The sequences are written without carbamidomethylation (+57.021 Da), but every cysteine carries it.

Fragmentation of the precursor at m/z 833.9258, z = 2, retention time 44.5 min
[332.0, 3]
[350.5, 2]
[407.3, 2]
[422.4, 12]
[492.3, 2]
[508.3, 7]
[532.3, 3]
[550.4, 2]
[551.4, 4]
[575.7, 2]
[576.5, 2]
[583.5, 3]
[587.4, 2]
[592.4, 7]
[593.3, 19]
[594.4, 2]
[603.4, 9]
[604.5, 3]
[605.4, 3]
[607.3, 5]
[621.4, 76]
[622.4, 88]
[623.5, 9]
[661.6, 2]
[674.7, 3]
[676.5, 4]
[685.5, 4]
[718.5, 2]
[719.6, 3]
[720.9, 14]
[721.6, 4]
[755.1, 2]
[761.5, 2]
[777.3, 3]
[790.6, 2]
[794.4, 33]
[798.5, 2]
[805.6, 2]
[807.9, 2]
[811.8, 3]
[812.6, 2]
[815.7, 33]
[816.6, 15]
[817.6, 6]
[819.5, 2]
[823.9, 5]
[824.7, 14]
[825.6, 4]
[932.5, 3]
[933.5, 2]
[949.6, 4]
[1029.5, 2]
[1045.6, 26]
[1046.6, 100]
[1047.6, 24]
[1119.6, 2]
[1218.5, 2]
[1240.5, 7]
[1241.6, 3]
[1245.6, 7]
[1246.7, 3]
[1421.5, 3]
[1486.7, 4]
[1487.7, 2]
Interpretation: LLAEGHPDPDAELQR(+6) (very high)
Modified residues: a heavy SILAC label on R15
Formula: C65[13C]6H113N21O25
Mass error: -2.8 ppm
Explained intensity: 71%
Bonds covered: 10 of 14
Observed mass: 1665.837 Da
Order not shown by the fragments: D8-D10, L13-Q14
Ions assigned:
[332.0, 3] ?
[350.5, 2] ?
[407.3, 2] ?
[422.4, 12] y3
[492.3, 2] ?
[508.3, 7] ?
[532.3, 3] ?
[550.4, 2] ?
[551.4, 4] y4
[575.7, 2] ?
[576.5, 2] ?
[583.5, 3] ?
[587.4, 2] ?
[592.4, 7] y10++
[593.3, 19] a6
[594.4, 2] ?
[603.4, 9] b6-H2O
[604.5, 3] b6-H2O 13C
[605.4, 3] ?
[607.3, 5] ?
[621.4, 76] b6
[622.4, 88] y5
[623.5, 9] y5 13C
[661.6, 2] ?
[674.7, 3] ?
[676.5, 4] ?
[685.5, 4] y12++
[718.5, 2] b7
[719.6, 3] ?
[720.9, 14] y13++
[721.6, 4] ?
[755.1, 2] ?
[761.5, 2] ?
[777.3, 3] ?
[790.6, 2] ?
[794.4, 33] ?
[798.5, 2] ?
[805.6, 2] ?
[807.9, 2] ?
[811.8, 3] ?
[812.6, 2] ?
[815.7, 33] ?
[816.6, 15] ?
[817.6, 6] ?
[819.5, 2] ?
[823.9, 5] ?
[824.7, 14] precursor-H2O++
[825.6, 4] ?
[932.5, 3] y8-NH3
[933.5, 2] y8-NH3 13C
[949.6, 4] y8
[1029.5, 2] y9-NH3
[1045.6, 26] b10
[1046.6, 100] y9
[1047.6, 24] y9 13C
[1119.6, 2] ?
[1218.5, 2] ?
[1240.5, 7] y11
[1241.6, 3] y11 13C
[1245.6, 7] b12
[1246.7, 3] b12 13C
[1421.5, 3] ?
[1486.7, 4] b14
[1487.7, 2] b14 13C

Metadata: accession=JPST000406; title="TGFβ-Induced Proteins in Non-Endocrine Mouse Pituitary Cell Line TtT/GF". Sample from Mus musculus. Sample conditions: strain: TtT/GF; material: cultured cells; silac mix: vehicle (light) and TGFβ (heavy); fraction: fraction 3. Digestion of the proteins employed trypsin. The experiment used LTQ Orbitrap as its mass spectrometer. Expect fragment mass errors of up to 0.5 m/z.